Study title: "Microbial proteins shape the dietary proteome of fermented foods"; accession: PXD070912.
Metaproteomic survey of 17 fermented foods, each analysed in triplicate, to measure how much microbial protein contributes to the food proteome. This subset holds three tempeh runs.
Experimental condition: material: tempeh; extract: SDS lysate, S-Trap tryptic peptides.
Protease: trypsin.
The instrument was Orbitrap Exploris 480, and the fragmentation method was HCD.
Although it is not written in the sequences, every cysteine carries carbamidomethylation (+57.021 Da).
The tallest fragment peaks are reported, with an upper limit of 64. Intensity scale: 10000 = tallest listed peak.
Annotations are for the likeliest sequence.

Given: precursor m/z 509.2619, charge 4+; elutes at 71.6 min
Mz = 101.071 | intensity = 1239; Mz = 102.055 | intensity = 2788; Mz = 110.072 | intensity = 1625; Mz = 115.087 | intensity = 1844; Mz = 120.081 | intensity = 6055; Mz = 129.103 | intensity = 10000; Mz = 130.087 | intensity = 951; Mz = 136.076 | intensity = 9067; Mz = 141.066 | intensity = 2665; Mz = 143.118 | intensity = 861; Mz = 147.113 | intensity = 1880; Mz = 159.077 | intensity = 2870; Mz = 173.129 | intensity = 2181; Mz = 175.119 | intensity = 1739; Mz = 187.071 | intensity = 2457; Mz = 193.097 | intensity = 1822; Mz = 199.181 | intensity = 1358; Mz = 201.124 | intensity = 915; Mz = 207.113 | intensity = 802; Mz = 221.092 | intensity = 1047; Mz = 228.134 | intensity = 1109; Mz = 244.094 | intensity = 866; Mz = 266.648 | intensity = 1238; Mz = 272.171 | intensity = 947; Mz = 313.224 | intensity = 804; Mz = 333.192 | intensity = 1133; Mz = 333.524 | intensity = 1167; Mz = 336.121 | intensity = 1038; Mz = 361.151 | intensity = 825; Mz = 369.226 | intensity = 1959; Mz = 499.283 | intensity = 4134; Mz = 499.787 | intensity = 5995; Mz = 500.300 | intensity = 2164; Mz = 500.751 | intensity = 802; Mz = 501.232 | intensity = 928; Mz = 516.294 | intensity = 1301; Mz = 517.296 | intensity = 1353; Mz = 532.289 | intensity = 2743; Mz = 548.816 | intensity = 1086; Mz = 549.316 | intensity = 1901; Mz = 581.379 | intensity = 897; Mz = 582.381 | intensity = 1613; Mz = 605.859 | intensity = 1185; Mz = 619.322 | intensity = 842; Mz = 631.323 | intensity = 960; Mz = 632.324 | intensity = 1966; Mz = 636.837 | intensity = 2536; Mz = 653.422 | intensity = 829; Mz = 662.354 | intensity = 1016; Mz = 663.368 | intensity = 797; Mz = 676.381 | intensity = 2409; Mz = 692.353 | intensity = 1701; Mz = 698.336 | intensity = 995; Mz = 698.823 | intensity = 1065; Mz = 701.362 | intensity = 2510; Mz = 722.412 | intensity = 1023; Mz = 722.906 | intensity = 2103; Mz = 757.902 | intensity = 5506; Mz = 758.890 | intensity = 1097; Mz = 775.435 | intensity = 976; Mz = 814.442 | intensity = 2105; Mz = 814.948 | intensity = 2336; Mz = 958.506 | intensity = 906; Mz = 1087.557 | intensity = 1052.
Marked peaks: immonium E (102.06) | immonium F (120.08) | y1-H2O (129.10) | y1-NH3 (130.09) | immonium Y (136.08) | y1 (147.11) | a2 (159.08) | b2 (187.07) | b3 (244.09) | int. DGY (336.12) | y10++ (636.84) | y11-H2O++ (692.35) | y11++ (701.36) | y12++ (757.90) | y13++ (814.44) | y13++ M+1 (814.95) | y7 (958.51) | y8 (1087.56)
Best candidate: ADGYILEGKELEFYMKK
Confidence in the match: high
Precursor error: +0.3 ppm; Matched intensity: 45%; Backbone bonds with an ion: 9 of 16; Residues whose order the peaks leave open: A1-D2, G8-K9, L11-K16